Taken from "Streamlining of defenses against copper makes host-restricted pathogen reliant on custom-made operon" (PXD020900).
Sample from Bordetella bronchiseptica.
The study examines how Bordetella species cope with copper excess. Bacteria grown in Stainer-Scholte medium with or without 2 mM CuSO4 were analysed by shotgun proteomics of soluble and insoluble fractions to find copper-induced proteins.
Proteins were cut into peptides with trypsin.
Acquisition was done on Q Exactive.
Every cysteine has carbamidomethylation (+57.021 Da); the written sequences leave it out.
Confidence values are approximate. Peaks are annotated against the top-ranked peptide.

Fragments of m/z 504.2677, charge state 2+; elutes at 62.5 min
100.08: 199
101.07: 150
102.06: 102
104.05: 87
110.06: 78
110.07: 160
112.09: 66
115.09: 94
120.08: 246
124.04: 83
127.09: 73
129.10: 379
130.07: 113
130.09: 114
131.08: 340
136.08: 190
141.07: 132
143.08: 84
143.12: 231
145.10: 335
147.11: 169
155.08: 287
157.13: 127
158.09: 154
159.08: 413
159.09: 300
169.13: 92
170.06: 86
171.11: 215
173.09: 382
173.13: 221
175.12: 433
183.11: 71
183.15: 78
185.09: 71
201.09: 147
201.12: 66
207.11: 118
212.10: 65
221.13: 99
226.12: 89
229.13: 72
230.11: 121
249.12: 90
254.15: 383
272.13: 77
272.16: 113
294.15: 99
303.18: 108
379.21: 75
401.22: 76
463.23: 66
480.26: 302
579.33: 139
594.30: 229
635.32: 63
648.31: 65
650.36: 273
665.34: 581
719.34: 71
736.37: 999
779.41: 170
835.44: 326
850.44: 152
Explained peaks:
175.12  y1 +R
379.21  y3 +GF
480.26  y4 +T
594.30  y5 +N
665.34  y6 +A
736.37  y7 +A
835.44  y8 +V
173.09  b2 +AT
272.16  b3 +V
158.09  y1-17
463.23  y4-17
648.31  y6-17
719.34  y7-17
155.08  b2-18
254.15  b3-18
145.10  a2
115.09  int(AA-28)
131.08  int(TG-28)
141.07  int(TG-18)
143.08  int(AA)
143.12  int(VA-28)
159.08  int(TG)
171.11  int(VA)
173.13  int(TV-28)
183.11  int(TV-18)
201.12  int(TV)
112.09  imm. R-17
120.08  imm. F
Candidates:
1. ATVAANTGFR [secure]
Elemental formula: C43H70N14O14
Share of listed intensity explained: 60%
Cleavages seen: 7 of 9
Protein: TonB-dependent vitamin B12 receptor (L490_4280, A0ABR4RIZ5)
Taxon: Bordetella bronchiseptica
Observed mass: 1006.521 Da